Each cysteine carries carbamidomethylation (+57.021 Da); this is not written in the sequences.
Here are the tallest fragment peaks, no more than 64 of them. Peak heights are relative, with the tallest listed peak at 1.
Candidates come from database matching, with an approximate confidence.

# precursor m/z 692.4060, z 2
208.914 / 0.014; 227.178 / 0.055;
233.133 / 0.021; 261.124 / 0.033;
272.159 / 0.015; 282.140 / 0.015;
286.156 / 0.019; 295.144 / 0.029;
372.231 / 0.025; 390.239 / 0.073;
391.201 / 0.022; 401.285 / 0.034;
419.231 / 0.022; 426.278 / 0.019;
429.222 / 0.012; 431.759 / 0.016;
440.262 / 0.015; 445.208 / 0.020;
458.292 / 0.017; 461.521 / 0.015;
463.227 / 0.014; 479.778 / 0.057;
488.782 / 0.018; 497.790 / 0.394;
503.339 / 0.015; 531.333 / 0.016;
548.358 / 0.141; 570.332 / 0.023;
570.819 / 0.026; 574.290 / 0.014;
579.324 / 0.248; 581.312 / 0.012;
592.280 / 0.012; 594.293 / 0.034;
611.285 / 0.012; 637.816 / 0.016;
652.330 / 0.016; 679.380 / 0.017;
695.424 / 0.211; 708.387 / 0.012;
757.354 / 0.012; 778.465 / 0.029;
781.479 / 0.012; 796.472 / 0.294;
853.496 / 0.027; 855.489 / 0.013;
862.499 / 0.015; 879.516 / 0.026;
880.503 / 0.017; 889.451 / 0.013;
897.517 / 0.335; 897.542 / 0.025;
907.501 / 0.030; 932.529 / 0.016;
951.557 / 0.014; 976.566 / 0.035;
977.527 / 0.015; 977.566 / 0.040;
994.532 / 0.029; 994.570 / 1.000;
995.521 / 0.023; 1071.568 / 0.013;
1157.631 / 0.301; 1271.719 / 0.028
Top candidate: ILYPTTFFLLR
Assignment confidence: 99%
Formula: C70H106N14O15
Theoretical neutral mass: 1382.7962 Da
Explained intensity: 83%
Cleavages seen: 7 of 10
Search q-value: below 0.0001
Residues whose order the peaks leave open: L9-R11
Identified fragments: 401.285 [y3] | 548.358 [y4] | 695.424 [y5] | 796.472 [y6] | 897.517 [y7] | 994.570 [y8] | 497.790 [y8 2+] | 1157.631 [y9] | 579.324 [y9 2+] | 227.178 [b2] | 390.239 [b3] | 531.333 [y4-NH3] | 778.465 [y6-H2O] | 879.516 [y7-H2O] | 880.503 [y7-NH3] | 440.262 [y7-H2O 2+] | 976.566 [y8-H2O] | 977.527 [y8-NH3] | 488.782 [y8-H2O 2+] | 570.819 [y9-NH3 2+] | 372.231 [b3-H2O] | 570.332 [b5-H2O] | 261.124 [int(YP)] | 295.144 [int(FF)] | 594.293 [int(PTTFF)] | 977.566 [y8-H2O iso1]

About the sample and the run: Derived from Adineta vaga. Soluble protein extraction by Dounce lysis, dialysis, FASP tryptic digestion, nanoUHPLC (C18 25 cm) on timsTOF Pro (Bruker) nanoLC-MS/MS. Conditions of this sample: material: whole animal soluble protein extract. The enzyme used for digestion was trypsin. Tandem mass spectra were obtained on timsTOF Pro.